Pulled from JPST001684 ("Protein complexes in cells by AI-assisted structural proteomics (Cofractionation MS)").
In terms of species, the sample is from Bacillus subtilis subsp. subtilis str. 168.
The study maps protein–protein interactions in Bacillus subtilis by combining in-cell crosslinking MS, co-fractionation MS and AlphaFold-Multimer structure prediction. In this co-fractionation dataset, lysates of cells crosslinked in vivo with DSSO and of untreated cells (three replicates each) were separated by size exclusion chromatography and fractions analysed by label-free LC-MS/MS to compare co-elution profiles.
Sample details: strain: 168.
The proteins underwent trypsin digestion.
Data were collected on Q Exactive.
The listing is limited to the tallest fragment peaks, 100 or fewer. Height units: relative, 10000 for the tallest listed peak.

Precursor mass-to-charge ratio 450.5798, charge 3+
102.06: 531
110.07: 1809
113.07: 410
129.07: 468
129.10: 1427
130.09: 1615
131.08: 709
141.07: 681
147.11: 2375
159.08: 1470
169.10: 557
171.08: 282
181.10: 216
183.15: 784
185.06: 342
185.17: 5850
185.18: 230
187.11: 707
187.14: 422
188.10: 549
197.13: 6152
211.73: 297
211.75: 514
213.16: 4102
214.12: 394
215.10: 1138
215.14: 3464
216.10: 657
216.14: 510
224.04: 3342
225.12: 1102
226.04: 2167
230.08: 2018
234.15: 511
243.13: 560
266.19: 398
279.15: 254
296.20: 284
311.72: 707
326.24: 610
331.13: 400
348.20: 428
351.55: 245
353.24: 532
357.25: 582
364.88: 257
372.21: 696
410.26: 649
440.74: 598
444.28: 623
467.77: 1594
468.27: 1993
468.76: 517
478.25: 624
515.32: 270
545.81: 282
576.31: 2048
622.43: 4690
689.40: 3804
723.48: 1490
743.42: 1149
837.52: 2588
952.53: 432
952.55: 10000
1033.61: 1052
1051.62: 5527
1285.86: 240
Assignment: TGTPIHPMAPLSK
Match probability: 90%
Mods: none
Chemical formula: C60H100N16O17S
Precursor mass error: +0.2 ppm
Explained intensity: 15%
Cleavages seen: 8 of 12
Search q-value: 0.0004
Organism: Bacillus subtilis
Neutral mass: 1348.718 Da
Stretches of unproven order: T1-G2, P4-I5, P7-M8, P10-L11
Peaks accounted for: 147.11 = y1, 234.15 = y2, 444.28 = y4, 515.32 = y5, 743.42 = y7, 372.21 = y7^2+, 440.74 = y8^2+, 545.81 = y10^2+, 159.08 = b2, 129.10 = y1-18, 130.09 = y1-17, 141.07 = b2-18, 131.08 = a2, 110.07 = imm(H)